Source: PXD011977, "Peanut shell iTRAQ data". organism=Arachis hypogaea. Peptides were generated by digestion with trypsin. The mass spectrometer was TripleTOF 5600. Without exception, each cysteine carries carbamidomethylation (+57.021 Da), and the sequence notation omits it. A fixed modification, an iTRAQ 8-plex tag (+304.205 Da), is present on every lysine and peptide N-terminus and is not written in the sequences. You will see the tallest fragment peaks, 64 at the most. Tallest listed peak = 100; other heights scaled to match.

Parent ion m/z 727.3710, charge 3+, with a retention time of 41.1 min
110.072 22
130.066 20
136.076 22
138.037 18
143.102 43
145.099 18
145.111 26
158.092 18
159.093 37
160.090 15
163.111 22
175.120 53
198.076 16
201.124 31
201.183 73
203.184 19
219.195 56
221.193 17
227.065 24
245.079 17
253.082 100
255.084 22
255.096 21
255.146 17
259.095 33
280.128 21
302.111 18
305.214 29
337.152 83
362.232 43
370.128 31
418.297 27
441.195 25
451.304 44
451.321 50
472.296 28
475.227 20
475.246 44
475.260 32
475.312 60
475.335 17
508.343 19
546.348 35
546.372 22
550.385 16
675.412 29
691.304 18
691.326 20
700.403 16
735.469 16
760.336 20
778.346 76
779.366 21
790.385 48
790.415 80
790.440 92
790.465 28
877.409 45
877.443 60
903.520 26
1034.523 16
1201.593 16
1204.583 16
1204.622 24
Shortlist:
* GLAEDIEN[+0.9840]GVVSTDWNR: low, 60%
* GLAEDIENGVVSTDWNR at M+1: very low, 35%
Deamidation and a 13C precursor both add about 1 Da.
Organism: Arachis hypogaea | Measured neutral mass: 2179.091 Da
Marked peaks, taking the likeliest candidate:
m/z 158.092: y1-17
m/z 159.093: imm W
m/z 175.120: y1
m/z 305.214: whole tag
m/z 337.152: y5-18^2
m/z 362.232: b1
m/z 475.246: y3
m/z 475.312: b2
m/z 546.348: b3
m/z 691.326: y5
m/z 760.336: y6-18
m/z 778.346: y6
m/z 790.415: b5
m/z 877.409: y7
m/z 903.520: b6
m/z 1204.583: b9